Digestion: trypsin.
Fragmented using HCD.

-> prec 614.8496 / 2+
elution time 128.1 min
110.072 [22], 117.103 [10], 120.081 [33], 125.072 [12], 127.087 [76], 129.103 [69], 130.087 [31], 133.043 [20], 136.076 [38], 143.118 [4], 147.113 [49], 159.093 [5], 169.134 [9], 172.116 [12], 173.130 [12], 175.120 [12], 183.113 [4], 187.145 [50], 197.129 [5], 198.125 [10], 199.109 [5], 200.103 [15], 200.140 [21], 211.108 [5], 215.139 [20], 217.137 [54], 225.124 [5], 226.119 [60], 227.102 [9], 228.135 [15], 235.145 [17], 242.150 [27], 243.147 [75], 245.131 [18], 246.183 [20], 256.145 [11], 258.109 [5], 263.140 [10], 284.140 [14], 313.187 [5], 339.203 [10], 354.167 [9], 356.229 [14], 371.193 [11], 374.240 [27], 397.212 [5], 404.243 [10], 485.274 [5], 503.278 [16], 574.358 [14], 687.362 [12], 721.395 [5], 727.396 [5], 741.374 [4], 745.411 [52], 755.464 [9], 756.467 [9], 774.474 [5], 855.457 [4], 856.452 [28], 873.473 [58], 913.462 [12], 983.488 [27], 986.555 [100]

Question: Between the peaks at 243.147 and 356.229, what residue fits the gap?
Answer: Observed difference: 113.082. Matching residue: leucine or isoleucine (L/I). Residue mass: 113.084.

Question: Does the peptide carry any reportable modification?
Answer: Yes, carbamylation on the N-terminus.

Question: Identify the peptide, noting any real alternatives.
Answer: [Carbamyl]-AKLQELEGAVK (confident, 99%)

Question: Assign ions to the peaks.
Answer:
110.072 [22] ?, 117.103 [10] ?, 120.081 [33] ?, 125.072 [12] ?, 127.087 [76] ?, 129.103 [69] y1-18, 130.087 [31] y1-17, 133.043 [20] ?, 136.076 [38] ?, 143.118 [4] ?, 147.113 [49] y1, 159.093 [5] ?, 169.134 [9] ?, 172.116 [12] ?, 173.130 [12] ?, 175.120 [12] ?, 183.113 [4] ?, 187.145 [50] ?, 197.129 [5] ?, 198.125 [10] ?, 199.109 [5] ?, 200.103 [15] ?, 200.140 [21] ?, 211.108 [5] ?, 215.139 [20] ?, 217.137 [54] ?, 225.124 [5] ?, 226.119 [60] b2-17, 227.102 [9] ?, 228.135 [15] int(GAV), 235.145 [17] ?, 242.150 [27] int(LQ), 243.147 [75] b2, 245.131 [18] ?, 246.183 [20] y2, 256.145 [11] ?, 258.109 [5] int(QE), 263.140 [10] ?, 284.140 [14] ?, 313.187 [5] ?, 339.203 [10] b3-17, 354.167 [9] ?, 356.229 [14] b3, 371.193 [11] int(LQE), 374.240 [27] y4, 397.212 [5] ?, 404.243 [10] ?, 485.274 [5] y5-18, 503.278 [16] y5, 574.358 [14] ?, 687.362 [12] ?, 721.395 [5] ?, 727.396 [5] y7-18, 741.374 [4] ?, 745.411 [52] y7, 755.464 [9] ?, 756.467 [9] ?, 774.474 [5] ?, 855.457 [4] b7, 856.452 [28] y8-17, 873.473 [58] y8, 913.462 [12] ?, 983.488 [27] ?, 986.555 [100] y9

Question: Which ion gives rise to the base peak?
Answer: m/z 986.555 corresponds to y9, i.e. the last 9 residues (LQELEGAVK), charge 1+.

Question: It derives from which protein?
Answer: Myosin-10 (MYH10, P35580), residues 1799 to 1809.

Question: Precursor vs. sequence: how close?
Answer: m/z (calc) = 614.8484; error = +1.9 ppm.

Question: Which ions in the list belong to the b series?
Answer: b2, b3 and b7.